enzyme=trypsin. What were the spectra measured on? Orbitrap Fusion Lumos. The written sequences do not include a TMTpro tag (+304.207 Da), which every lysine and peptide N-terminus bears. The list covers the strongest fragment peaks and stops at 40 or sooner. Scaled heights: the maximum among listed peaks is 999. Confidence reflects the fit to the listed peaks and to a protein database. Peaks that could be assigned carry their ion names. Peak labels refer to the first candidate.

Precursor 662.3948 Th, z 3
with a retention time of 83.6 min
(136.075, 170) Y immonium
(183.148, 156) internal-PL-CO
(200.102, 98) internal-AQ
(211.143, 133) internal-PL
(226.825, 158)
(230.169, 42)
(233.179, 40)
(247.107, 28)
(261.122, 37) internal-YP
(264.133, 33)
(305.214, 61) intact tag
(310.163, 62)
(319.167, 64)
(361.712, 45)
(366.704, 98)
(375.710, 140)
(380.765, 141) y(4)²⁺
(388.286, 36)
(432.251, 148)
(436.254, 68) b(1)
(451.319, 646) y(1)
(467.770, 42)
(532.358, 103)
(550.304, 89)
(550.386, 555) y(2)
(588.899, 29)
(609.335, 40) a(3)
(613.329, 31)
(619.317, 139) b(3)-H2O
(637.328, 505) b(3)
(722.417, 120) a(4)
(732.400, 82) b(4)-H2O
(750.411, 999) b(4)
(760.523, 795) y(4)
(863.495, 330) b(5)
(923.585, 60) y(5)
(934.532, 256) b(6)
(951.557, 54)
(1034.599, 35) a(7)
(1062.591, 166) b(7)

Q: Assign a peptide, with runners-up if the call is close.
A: MNSLIAQYPLVK [high]